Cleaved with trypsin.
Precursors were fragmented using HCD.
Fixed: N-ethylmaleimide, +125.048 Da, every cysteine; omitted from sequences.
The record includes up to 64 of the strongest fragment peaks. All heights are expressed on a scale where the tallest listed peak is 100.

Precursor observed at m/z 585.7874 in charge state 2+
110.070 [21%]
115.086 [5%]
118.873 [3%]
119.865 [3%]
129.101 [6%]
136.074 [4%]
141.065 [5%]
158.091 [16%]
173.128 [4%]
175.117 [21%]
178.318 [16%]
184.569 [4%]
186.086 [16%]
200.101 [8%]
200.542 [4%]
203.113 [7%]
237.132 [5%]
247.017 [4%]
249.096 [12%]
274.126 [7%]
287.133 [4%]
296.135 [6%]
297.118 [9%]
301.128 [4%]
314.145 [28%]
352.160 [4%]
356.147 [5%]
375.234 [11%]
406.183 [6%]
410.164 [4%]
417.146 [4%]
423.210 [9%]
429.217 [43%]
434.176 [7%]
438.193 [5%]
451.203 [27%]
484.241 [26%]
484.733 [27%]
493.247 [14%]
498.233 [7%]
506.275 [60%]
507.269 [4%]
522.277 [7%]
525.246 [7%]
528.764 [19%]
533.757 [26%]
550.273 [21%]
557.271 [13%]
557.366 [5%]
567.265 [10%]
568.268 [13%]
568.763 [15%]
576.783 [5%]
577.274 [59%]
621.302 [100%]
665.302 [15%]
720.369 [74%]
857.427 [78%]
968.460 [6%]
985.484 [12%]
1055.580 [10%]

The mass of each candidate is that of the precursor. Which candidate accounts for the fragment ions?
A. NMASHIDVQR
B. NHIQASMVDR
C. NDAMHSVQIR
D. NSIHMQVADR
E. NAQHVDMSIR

E, which is NAQHVDMSIR. Matches (b and y ions) = 2 for A, 3 for B, 2 for C, 2 for D and 15 for E.

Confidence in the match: 99%
Peak annotations:
m/z 175.117: y1
m/z 375.234: y3
m/z 506.275: y4
m/z 621.302: y5
m/z 720.369: y6
m/z 857.427: y7
m/z 429.217: y7^2
m/z 985.484: y8
m/z 493.247: y8^2
m/z 528.764: y9^2
m/z 186.086: b2
m/z 314.145: b3
m/z 451.203: b4
m/z 550.273: b5
m/z 665.302: b6
m/z 968.460: y8-NH3
m/z 484.241: y8-H2O^2
m/z 484.733: y8-NH3^2
m/z 296.135: b3-H2O
m/z 297.118: b3-NH3
m/z 434.176: b4-NH3
m/z 158.091: a2
m/z 423.210: a4
m/z 522.277: a5
m/z 576.783: precursor-H2O^2
m/z 577.274: precursor-NH3^2
m/z 200.101: int AQ
m/z 237.132: int HV
m/z 352.160: int HVD
m/z 110.070: imm. H